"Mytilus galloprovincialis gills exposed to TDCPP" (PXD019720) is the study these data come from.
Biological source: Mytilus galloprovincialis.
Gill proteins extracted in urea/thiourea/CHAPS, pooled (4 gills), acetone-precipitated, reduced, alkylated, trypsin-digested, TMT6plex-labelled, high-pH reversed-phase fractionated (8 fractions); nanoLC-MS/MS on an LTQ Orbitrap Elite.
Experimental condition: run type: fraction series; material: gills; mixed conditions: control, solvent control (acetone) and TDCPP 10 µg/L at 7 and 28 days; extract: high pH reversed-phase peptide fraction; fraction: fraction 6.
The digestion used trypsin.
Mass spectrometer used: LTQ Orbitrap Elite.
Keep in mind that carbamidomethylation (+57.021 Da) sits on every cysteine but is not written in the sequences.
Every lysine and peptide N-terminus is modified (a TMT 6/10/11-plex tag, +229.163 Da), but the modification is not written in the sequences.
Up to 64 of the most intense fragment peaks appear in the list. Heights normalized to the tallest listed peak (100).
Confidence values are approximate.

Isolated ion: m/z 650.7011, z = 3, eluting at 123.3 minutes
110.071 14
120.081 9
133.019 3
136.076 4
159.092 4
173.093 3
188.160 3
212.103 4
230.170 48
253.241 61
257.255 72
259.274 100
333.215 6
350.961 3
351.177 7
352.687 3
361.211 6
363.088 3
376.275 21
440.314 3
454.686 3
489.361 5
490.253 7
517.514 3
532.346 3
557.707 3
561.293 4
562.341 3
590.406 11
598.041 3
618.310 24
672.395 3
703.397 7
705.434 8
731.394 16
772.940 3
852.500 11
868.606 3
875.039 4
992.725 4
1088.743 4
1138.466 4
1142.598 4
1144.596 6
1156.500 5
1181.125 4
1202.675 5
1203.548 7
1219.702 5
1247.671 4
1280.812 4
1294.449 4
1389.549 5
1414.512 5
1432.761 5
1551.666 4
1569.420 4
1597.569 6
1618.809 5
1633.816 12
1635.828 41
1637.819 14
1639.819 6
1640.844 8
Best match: MEAGLPNRFDTLK [secure]
Molecular formula: C81[13C]8H146N20[15N]2O24S; Mass error: +0.2 ppm; From protein: GPR158/179 extracellular domain-containing protein (MGAL_10B008143, A0A8B6F1F9); Location: 838-850; Taxon: Mytilus galloprovincialis; Measured neutral mass: 1949.081 Da; Order taken from the database: P6-R8
Identified fragments:
120.081 → Imm-F
230.170 → cleaved tag
333.215 → a1
361.211 → b1
376.275 → y1
489.361 → y2
490.253 → b2
561.293 → b3
590.406 → y3
618.310 → b4
703.397 → a5
705.434 → y4
731.394 → b5
852.500 → y5
1202.675 → y8-NH3
1219.702 → y8